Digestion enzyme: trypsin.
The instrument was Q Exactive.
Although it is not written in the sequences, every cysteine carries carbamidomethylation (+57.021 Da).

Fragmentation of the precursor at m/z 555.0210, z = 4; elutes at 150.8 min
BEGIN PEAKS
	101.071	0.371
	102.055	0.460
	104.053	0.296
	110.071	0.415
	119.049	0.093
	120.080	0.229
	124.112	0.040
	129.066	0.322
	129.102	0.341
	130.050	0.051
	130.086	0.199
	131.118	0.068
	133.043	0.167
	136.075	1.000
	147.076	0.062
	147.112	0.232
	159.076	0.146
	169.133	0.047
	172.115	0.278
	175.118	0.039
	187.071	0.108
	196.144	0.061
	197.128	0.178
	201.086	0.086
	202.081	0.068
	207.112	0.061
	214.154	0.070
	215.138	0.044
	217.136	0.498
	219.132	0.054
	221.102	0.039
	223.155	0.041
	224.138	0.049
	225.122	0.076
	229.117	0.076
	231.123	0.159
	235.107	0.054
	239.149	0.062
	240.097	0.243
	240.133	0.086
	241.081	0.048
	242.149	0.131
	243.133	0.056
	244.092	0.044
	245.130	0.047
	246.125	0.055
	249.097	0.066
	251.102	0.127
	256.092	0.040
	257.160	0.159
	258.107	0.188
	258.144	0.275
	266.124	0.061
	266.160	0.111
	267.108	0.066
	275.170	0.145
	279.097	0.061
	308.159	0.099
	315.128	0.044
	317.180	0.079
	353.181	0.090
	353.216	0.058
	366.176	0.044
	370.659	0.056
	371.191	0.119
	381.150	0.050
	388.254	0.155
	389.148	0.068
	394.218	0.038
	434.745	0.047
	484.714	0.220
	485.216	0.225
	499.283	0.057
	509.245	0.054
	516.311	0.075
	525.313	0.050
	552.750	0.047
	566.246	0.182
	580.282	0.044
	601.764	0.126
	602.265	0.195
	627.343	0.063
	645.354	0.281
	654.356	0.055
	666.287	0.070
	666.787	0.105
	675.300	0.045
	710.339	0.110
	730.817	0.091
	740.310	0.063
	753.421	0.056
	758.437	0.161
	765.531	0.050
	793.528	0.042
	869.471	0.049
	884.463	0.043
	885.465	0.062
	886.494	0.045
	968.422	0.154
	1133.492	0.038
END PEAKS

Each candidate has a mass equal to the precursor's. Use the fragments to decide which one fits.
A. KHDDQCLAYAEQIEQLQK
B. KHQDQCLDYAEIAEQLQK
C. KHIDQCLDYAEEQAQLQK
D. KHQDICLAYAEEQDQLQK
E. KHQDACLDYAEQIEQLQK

E. b and y ion matches: 13 for A, 8 for B, 5 for C, 7 for D and 18 for E.

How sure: 99%
Assignments: 136.075 -> immonium Y; 102.055 -> immonium E; 110.071 -> immonium H; 101.071 -> immonium Q; 129.102 -> y1-H2O; 645.354 -> y5; 258.144 -> y2-NH3; 147.112 -> y1; 485.216 -> b8^2+ iso1; 484.714 -> b8^2+; 130.086 -> y1-NH3; 566.246 -> b9^2+; 133.043 -> immonium C(cam); 758.437 -> y6; 257.160 -> y2-H2O; 388.254 -> y3; 968.422 -> b8; 275.170 -> y2; 601.764 -> b10^2+; 371.191 -> int. EQI; 266.160 -> b2; 666.787 -> b11^2+ iso1; 353.181 -> int. EQI-H2O; 516.311 -> y4; 666.287 -> b11^2+; 389.148 -> int. CLD; 627.343 -> y5-H2O; 740.310 -> b6; 499.283 -> y4-NH3; 370.659 -> b6^2+; 509.245 -> b4; 381.150 -> int. HQD; 869.471 -> y7-NH3; 434.745 -> y7-H2O^2+; 886.494 -> y7; 580.282 -> b5; 315.128 -> int. QDA; 394.218 -> b3